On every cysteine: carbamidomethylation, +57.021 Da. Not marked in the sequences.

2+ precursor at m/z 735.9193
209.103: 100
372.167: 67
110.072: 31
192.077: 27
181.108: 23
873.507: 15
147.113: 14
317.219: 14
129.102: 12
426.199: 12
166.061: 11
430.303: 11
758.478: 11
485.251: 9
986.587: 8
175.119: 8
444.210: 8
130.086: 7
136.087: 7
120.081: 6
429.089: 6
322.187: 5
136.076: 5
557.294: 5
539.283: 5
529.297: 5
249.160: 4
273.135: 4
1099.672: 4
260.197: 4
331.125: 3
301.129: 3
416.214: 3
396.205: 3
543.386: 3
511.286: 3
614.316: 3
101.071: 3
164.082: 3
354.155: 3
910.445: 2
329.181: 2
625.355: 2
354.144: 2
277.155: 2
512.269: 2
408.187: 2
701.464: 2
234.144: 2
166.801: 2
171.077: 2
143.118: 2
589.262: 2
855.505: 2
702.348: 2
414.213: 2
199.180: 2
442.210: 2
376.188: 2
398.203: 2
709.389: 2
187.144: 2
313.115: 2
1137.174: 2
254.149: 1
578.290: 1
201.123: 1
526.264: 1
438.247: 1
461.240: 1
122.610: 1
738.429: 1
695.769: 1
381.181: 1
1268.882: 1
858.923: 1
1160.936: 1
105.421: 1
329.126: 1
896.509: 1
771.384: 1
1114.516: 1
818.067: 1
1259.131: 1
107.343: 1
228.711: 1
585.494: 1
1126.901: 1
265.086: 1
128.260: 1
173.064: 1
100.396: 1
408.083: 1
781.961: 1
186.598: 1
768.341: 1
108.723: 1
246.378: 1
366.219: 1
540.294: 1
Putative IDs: {"AHYILN[Deamidated]GGTLLGLK": "99%"}
Modified residues: deamidation on N6; Molecular formula: C68H111N17O19; Monoisotopic mass: 1469.8242 Da; Intensity explained: 64%; Bond coverage: 10 of 13; Source protein: Alpha-2-macroglobulin (A2M, P01023); Position in protein: 478-491; Species: Homo sapiens; Observed mass: 1469.824 Da; Stretches of unproven order: A1-H2, G7-T9
Peak labels: {"110.072": "immonium H", "129.102": "y1-H2O", "130.086": "y1-NH3", "136.076": "immonium Y", "147.113": "y1", "181.108": "a2", "209.103": "b2", "249.160": "internal-YI-CO", "260.197": "y2", "273.135": "internal-HY-CO", "277.155": "internal-YI", "301.129": "internal-HY", "317.219": "y3", "329.181": "internal-GGTL", "331.125": "internal-N[Deamidated]GGT", "354.155": "b3-H2O", "372.167": "b3", "414.213": "internal-HYI", "430.303": "y4", "485.251": "b4", "512.269": "b10-H2O++", "543.386": "y5", "758.478": "y8", "873.507": "y9", "910.445": "b9-H2O", "986.587": "y10", "1099.672": "y11"}

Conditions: Source organism: Homo sapiens. Recorded for this sample: clinical group: histologically normal; time: adult; material: monocytes; extract: SDS-PAGE gel protein fractionation; method: gel fractionation, LTQ Orbitrap Velos; fraction: 24. Fragmentation by HCD.